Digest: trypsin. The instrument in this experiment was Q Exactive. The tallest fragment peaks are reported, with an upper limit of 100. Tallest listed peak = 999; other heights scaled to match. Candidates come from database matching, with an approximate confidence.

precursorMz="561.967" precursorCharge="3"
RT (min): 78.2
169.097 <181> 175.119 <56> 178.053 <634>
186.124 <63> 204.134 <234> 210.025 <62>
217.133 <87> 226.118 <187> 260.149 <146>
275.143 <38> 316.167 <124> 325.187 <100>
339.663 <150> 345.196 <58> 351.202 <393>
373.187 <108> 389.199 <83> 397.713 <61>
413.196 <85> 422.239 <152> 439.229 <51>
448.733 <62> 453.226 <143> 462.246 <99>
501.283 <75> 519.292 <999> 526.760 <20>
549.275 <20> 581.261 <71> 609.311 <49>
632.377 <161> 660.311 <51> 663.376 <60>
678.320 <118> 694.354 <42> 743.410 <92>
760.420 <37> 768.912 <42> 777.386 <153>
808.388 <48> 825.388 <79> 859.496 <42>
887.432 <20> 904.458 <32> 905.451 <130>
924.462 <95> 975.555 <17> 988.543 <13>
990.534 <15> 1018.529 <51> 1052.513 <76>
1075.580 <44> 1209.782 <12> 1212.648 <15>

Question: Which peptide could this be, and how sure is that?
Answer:
1. FPQVHSEVQIPAFGK (confidence 0.99)

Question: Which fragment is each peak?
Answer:
| m/z | ion |
|---|---|
| 519.292 | y5 |
| 351.202 | y3 |
| 204.134 | y2 |
| 226.118 | internal PQ |
| 169.097 | internal PA |
| 632.377 | y6 |
| 422.239 | y4 |
| 260.149 | y5²⁺ |
| 316.167 | internal PAF |
| 678.320 | internal PQVHSE |
| 373.187 | b3 |
| 325.187 | internal PQV |
| 462.246 | internal PQVH |
| 924.462 | b8 |
| 743.410 | y7-NH3 |
| 217.133 | a2 |
| 413.196 | b7²⁺ |
| 825.388 | b7 |
| 1052.513 | b9 |
| 186.124 | y2-H2O |
| 345.196 | a3 |
| 609.311 | b5 |
| 1075.580 | y10 |
| 768.912 | y14²⁺ |
| 859.496 | y8 |
| 526.760 | b9²⁺ |
| 549.275 | internal PQVHS |
| 1212.648 | y11 |
| 988.543 | y9 |

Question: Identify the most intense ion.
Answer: The peak at m/z 519.292 is the ion y5, which here means the last 5 residues (PAFGK), charge 1+.